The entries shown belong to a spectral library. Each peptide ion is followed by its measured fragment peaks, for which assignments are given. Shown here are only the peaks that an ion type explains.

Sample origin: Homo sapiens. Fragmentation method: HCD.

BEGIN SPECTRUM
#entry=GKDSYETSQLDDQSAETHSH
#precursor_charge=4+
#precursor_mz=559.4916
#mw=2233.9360
110.0709 : 34 (imm. H)
136.0752 : 100 (imm. Y)
156.0760 : 56 (y1)
186.1229 : 27 (b2)
225.0975 : 23 (y2-H2O)
243.1082 : 60 (y2)
301.1492 : 23 (b3)
380.1653 : 30 (y3)
440.1829 : 54 (y8-NH3²⁺)
481.2127 : 75 (y4)
551.2474 : 27 (b5)
563.7181 : 49 (y10²⁺)
610.2549 : 59 (y5)
620.2614 : 43 (y11²⁺)
675.2927 : 24 (y12-H2O²⁺)
675.7836 : 26 (y12-NH3²⁺)
680.2863 : 37 (b6)
681.2902 : 62 (y6)
768.3193 : 87 (y7)
781.3365 : 20 (b7)
1126.4355 : 28 (y10)
END SPECTRUM
P(correct): 0.99

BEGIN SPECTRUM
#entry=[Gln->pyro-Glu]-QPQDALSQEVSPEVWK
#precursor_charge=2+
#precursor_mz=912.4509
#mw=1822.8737
129.1025 : 3 (y1-H2O)
130.0867 : 2 (y1-NH3)
147.1134 : 10 (y1)
159.0937 : 2 (imm. W)
185.0930 : 2 (int. SP)
209.0917 : 4 (b2)
227.1032 : 3 (int. PE)
244.0936 : 6 (int. QD)
314.1359 : 4 (int. SPE)
315.1307 : 6 (int. QDA)
333.1929 : 31 (y2)
337.1514 : 16 (b3)
345.1428 : 3 (int. SQE)
413.2035 : 2 (int. EVSP)
432.2620 : 6 (y3)
452.1784 : 83 (b4)
458.2235 : 3 (int. LSQE)
523.2170 : 100 (b5)
636.3021 : 22 (b6)
658.3561 : 37 (y5)
723.3302 : 6 (b7)
745.3912 : 50 (y6)
844.4571 : 16 (y7)
973.5005 : 16 (y8)
980.4375 : 16 (b9)
1084.5403 : 6 (y9-NH3)
1101.5533 : 13 (y9)
1188.5957 : 48 (y10)
1301.6854 : 10 (y11)
END SPECTRUM
P(correct): 0.99